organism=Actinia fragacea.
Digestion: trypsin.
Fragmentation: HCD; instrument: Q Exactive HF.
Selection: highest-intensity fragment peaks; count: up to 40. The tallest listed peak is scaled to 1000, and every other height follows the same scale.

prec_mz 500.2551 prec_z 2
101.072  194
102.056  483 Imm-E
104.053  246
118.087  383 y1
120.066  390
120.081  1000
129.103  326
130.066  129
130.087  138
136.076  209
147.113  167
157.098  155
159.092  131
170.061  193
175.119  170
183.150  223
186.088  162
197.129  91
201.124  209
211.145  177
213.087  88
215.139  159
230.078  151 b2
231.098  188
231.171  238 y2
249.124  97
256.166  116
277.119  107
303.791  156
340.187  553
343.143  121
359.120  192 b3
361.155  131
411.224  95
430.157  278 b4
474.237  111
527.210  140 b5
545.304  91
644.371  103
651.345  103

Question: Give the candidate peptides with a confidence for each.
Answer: NDEAPIEIV
How sure: secure, 99%

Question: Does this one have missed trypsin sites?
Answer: Zero missed sites.

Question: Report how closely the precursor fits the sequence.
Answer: Error +3.6 ppm vs. calculated m/z 500.2533.